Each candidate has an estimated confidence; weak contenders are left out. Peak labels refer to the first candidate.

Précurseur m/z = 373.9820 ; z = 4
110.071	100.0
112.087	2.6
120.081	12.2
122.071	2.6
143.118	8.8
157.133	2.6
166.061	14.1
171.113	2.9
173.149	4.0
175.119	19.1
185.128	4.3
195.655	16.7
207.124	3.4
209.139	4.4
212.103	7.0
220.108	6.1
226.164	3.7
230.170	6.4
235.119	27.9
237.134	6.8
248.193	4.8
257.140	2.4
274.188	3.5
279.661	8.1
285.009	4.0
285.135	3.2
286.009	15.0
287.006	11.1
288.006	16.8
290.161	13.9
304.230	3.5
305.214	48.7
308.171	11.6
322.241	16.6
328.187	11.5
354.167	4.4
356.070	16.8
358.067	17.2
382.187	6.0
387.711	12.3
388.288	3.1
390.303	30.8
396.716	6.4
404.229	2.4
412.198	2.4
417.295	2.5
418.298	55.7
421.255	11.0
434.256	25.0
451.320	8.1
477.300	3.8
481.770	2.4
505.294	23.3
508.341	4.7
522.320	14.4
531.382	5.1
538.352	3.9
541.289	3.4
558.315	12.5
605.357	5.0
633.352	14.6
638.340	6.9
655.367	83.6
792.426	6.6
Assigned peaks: 110.071 is Imm-H, 112.087 is Imm-R-NH3, 120.081 is Imm-F, 143.118 is int AV-CO, 157.133 is int IA-CO, 171.113 is int AV, 175.119 is y1, 185.128 is int IA, 207.124 is int HP-CO, 209.139 is int VH-CO, 235.119 is int HP, 237.134 is int VH, 257.140 is int HF-CO, 274.188 is y2, 279.661 is y4²⁺, 285.135 is int HF, 305.214 is whole tag, 308.171 is int AVH, 328.187 is y5²⁺, 382.187 is int PHF, 390.303 is a1, 396.716 is y6²⁺, 404.229 is y3-NH3, 418.298 is b1, 421.255 is y3, 481.770 is y8²⁺, 531.382 is b2, 541.289 is y4-NH3, 558.315 is y4, 638.340 is y5-NH3, 655.367 is y5, 792.426 is y6
Putative IDs:
  (+304.21)-IIAVHPHFVR (confidence 0.99)
Modified residues: a TMTpro tag on the N-terminus | Chemical formula: C65[13C]7H114N18[15N]2O14 | Matched intensity: 63% | Cleavages seen: 8 of 9 | Protein match: Vacuolar protein sorting-associated protein 41 homolog (VPS41, P49754) | Protein positions: 129-138 | Taxon: Homo sapiens | Measured neutral mass: 1491.899 Da | Stretches of unproven order: A3-V4

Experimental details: Species of origin: Homo sapiens. The protease used was trypsin. Spectra were acquired by HCD fragmentation; the instrument was Orbitrap Exploris 480.